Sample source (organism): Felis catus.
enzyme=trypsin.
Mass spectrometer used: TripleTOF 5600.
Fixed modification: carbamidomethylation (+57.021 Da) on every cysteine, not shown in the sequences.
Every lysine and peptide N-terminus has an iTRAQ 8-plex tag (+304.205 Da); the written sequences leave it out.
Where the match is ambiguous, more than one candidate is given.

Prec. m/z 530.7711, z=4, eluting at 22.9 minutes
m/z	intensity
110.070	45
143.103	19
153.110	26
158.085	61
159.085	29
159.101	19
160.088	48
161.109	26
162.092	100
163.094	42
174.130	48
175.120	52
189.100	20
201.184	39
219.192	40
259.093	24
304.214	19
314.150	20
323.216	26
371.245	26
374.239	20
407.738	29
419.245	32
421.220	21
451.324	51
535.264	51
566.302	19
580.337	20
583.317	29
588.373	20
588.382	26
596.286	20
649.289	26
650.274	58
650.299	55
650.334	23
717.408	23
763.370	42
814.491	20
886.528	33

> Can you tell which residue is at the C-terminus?
It is lysine (K).

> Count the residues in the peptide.
The peptide is 13 residues long.

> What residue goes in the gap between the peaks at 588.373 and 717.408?
The separation is 129.035, consistent with glutamate (E) at residue mass 129.043.

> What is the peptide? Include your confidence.
- DDDIEEGDLPEHK (almost certain)

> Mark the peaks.
451.32 (y1), 588.37 (y2), 717.41 (y3), 407.74 (y4++), 535.26 (b2), 650.30 (b3), 763.37 (b4), 110.07 (imm(H))

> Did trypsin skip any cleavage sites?
None.

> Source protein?
LRP chaperone MESD (MESD, A0ABI7ZV12), residues 70 to 82.